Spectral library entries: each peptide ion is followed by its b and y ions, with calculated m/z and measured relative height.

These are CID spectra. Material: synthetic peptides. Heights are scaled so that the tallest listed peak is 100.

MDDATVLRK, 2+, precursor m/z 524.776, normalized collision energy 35
```text
(247.075) 6 "b2"
(258.187) 1 "y4++"
(303.214) 3 "y2"
(308.711) 1 "y5++"
(344.229) 8 "y6++"
(362.102) 9 "b3"
(401.743) 29 "y7++"
(416.298) 8 "y3"
(433.139) 3 "b4"
(459.256) 8 "y8++"
(515.366) 100 "y4"
(534.186) 1 "b5"
(616.414) 16 "y5"
(633.255) 1 "b6"
(687.451) 11 "y6"
(746.339) 1 "b7"
(802.478) 16 "y7"
(902.440) 8 "b8"
(917.505) 5 "y8"
```

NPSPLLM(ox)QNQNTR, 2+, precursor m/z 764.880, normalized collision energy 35
```text
(212.103) 1 "b2"
(276.167) 2 "y2"
(299.135) 5 "b3"
(380.688) 1 "y6++"
(390.210) 7 "y3"
(396.188) 1 "b4"
(454.206) 1 "y7++"
(509.272) 4 "b5"
(510.748) 3 "y8++"
(518.268) 8 "y4"
(567.290) 3 "y9++"
(615.817) 100 "y10++"
(622.356) 7 "b6"
(632.311) 15 "y5"
(659.333) 92 "y11++"
(707.859) 62 "y12++"
(760.370) 1 "y6"
(769.391) 1 "b7"
(897.450) 4 "b8"
(907.405) 41 "y7"
(1011.493) 2 "b9"
(1020.489) 26 "y8"
(1133.573) 5 "y9"
(1139.551) 3 "b10"
(1230.626) 70 "y10"
(1253.594) 3 "b11"
(1317.658) 7 "y11"
(1354.642) 1 "b12"
(1414.711) 1 "y12"
```

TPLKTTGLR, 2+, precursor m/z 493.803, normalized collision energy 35
```text
(175.119) 6 "y1"
(199.108) 10 "b2"
(271.171) 1 "b5++"
(274.164) 1 "y5++"
(288.203) 1 "y2"
(312.192) 21 "b3"
(338.211) 8 "y6++"
(345.224) 7 "y3"
(350.205) 1 "b7++"
(394.753) 36 "y7++"
(406.747) 1 "b8++"
(440.287) 17 "b4"
(443.279) 71 "y8++"
(446.272) 21 "y4"
(541.334) 5 "b5"
(547.320) 100 "y5"
(642.382) 3 "b6"
(675.415) 70 "y6"
(699.404) 1 "b7"
(788.499) 30 "y7"
(812.488) 7 "b8"
(885.552) 1 "y8"
```